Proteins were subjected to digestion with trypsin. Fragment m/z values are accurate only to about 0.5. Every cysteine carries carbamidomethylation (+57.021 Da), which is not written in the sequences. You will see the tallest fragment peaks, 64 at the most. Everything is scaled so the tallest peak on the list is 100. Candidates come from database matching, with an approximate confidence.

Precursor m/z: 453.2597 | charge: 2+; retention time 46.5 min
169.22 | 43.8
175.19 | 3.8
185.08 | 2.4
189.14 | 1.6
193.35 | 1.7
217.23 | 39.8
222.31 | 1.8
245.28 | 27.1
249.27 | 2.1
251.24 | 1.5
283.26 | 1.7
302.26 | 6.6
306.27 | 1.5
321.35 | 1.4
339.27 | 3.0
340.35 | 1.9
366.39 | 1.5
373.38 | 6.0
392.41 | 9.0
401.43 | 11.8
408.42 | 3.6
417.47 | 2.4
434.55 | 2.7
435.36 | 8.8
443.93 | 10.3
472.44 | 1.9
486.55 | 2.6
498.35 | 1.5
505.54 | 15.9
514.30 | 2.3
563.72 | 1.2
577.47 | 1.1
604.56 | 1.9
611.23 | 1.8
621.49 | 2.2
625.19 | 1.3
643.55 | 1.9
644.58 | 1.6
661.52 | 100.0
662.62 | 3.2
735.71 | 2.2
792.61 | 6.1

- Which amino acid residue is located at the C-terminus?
  Lysine, K.

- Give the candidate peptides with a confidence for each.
  LMGVLGTSK
Confidence: 99%

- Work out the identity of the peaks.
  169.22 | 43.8 ?
175.19 | 3.8 ?
185.08 | 2.4 ?
189.14 | 1.6 ?
193.35 | 1.7 ?
217.23 | 39.8 a2
222.31 | 1.8 ?
245.28 | 27.1 b2
249.27 | 2.1 ?
251.24 | 1.5 ?
283.26 | 1.7 ?
302.26 | 6.6 b3
306.27 | 1.5 ?
321.35 | 1.4 ?
339.27 | 3.0 ?
340.35 | 1.9 ?
366.39 | 1.5 ?
373.38 | 6.0 a4
392.41 | 9.0 y4
401.43 | 11.8 b4
408.42 | 3.6 ?
417.47 | 2.4 ?
434.55 | 2.7 ?
435.36 | 8.8 ?
443.93 | 10.3 ?
472.44 | 1.9 ?
486.55 | 2.6 a5
498.35 | 1.5 ?
505.54 | 15.9 y5
514.30 | 2.3 b5
563.72 | 1.2 ?
577.47 | 1.1 ?
604.56 | 1.9 ?
611.23 | 1.8 ?
621.49 | 2.2 ?
625.19 | 1.3 ?
643.55 | 1.9 ?
644.58 | 1.6 ?
661.52 | 100.0 y7
662.62 | 3.2 y7 13C
735.71 | 2.2 ?
792.61 | 6.1 y8